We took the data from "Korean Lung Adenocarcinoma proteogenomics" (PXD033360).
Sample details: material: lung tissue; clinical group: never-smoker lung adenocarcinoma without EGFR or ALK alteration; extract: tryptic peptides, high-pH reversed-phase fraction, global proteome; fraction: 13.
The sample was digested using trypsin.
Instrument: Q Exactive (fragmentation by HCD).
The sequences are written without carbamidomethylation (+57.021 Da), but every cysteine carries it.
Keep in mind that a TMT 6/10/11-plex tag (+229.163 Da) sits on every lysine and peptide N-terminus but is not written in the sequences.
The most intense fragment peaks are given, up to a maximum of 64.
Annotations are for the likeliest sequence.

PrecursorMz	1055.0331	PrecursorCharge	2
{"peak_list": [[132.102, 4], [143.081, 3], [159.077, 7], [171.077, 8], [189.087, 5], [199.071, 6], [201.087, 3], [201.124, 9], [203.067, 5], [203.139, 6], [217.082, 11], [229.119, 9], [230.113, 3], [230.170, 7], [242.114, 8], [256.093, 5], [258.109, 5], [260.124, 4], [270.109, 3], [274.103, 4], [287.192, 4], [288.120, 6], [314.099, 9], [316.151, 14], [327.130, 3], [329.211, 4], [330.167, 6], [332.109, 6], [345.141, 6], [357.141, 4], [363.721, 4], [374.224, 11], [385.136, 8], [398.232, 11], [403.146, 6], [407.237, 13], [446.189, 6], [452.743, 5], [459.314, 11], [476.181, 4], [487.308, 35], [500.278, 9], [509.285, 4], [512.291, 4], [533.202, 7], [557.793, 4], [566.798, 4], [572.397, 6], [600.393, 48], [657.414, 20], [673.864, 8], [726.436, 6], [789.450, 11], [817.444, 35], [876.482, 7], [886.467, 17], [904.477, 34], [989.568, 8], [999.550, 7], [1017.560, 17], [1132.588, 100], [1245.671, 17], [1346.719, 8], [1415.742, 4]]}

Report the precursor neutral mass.
The calculation (m/z − 1.00728) × 2 returns 2108.052 Da.

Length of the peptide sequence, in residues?
19 residues in total.

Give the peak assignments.
132.10: y1+ | 203.14: y2+ | 287.19: b1+ | 374.22: b2+ | 487.31: b3+ | 600.39: b4+ | 657.41: b5+ | 817.44: b6+ | 904.48: b7+ | 1017.56: b8+ | 1132.59: b9+ | 1245.67: b10+ | 1346.72: b11+ | 886.47: b7-H2O+ | 999.55: b8-H2O+ | 1415.74: b12-H2O+ | 459.31: a3+ | 572.40: a4+ | 789.45: a6+ | 876.48: a7+ | 989.57: a8+ | 143.08: AA internal | 159.08: SA internal | 171.08: TS-H2O internal | 189.09: TS internal | 199.07: SE-H2O internal | 201.09: EA internal | 201.12: SL internal | 203.07: DS internal | 217.08: SE internal | 229.12: ID internal | 230.11: SAA internal | 242.11: TSA-H2O internal | 256.09: ADS-H2O internal | 258.11: AAD internal | 260.12: TSA internal | 270.11: SEA-H2O internal | 274.10: ADS internal | 288.12: SEA internal | 314.10: DSE-H2O internal | 316.15: SID internal | 330.17: DIT internal | 332.11: DSE internal | 345.14: SAAD internal | 403.15: ADSE internal | 476.18: CSID internal | 230.17: cleaved tag

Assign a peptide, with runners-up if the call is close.
#1 GSLLGCSIDITSAADSEAI (secure, 99%)

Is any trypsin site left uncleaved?
Zero.

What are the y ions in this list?
y1 and y2.

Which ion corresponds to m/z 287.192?
The peak at m/z 287.192 is b1+: the first residue (G), charge 1+.

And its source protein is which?
Calpain-2 catalytic subunit (CAPN2, P17655), residues 235 to 253.